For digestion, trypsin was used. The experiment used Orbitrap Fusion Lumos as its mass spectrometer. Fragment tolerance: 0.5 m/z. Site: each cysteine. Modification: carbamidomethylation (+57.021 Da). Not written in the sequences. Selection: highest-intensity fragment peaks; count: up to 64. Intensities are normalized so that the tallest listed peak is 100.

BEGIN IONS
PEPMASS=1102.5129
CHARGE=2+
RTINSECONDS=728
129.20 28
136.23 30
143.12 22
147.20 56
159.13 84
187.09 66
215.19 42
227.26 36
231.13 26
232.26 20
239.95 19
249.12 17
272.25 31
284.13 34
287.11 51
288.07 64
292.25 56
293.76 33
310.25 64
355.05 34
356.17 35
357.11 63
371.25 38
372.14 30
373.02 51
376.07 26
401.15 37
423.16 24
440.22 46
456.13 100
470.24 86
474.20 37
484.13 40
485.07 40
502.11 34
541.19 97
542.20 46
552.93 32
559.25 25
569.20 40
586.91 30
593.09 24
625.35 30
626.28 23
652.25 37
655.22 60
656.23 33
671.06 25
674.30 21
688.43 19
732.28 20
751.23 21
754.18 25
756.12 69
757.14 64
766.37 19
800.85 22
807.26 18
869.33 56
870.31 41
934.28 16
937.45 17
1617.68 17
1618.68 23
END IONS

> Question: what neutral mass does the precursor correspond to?
Mass (neutral) 2203.011 Da, computed as (m/z − 1.00728) × 2.

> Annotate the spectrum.
147.20 (y1); 310.25 (y2); 470.24 (y3); 541.19 (y4); 655.22 (y5); 756.12 (y6); 869.33 (y7); 1617.68 (y13); 187.09 (b2); 474.20 (b5); 688.43 (b7); 129.20 (y1-H2O); 292.25 (y2-H2O); 284.13 (b3-H2O); 456.13 (b5-H2O); 569.20 (b6-H2O); 159.13 (a2); 559.25 (a6); 136.23 (imm. Y); 542.20 (y4 iso1); 656.23 (y5 iso1)

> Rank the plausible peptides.
SVDDGITLYQENITNACYK (99%)